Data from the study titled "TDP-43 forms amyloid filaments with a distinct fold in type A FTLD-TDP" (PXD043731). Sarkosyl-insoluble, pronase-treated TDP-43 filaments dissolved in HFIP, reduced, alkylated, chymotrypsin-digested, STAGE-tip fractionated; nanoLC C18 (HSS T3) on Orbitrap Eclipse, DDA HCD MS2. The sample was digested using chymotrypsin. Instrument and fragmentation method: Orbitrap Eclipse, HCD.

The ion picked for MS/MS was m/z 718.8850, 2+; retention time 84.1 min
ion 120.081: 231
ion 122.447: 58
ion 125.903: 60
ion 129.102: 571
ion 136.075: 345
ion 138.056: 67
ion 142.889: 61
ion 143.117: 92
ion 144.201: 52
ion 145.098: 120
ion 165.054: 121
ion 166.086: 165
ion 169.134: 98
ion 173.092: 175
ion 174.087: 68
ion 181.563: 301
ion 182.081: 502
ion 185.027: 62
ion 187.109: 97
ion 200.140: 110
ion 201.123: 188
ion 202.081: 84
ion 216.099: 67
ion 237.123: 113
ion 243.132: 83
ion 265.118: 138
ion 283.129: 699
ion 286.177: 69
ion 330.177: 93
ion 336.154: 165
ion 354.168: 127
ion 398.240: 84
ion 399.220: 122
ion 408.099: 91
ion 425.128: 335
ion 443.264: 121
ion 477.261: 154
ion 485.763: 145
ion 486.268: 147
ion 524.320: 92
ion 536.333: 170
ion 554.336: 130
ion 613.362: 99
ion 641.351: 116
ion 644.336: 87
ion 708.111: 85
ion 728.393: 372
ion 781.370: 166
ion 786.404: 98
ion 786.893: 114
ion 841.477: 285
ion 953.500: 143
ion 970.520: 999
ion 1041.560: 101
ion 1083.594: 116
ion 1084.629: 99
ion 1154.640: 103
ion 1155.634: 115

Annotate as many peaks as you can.
182.081 y1, 283.129 y2, 354.168 y3, 202.081 b2, 330.177 b3, 443.264 b4, 613.362 b6, 728.393 b7, 841.477 b8, 970.520 b9, 485.763 b9^2, 1083.594 b10, 1154.640 b11, 265.118 y2-H2O, 336.154 y3-H2O, 953.500 b9-NH3, 174.087 a2, 145.098 internal-AT-CO, 173.092 internal-AT, 243.132 internal-IE, 286.177 internal-IAT, 399.220 internal-LGLD, 136.075 imm(Y), 486.268 b9^2 iso1, 1155.634 b11 iso1

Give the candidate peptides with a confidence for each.
  NSKLGLDIEIATY | 99%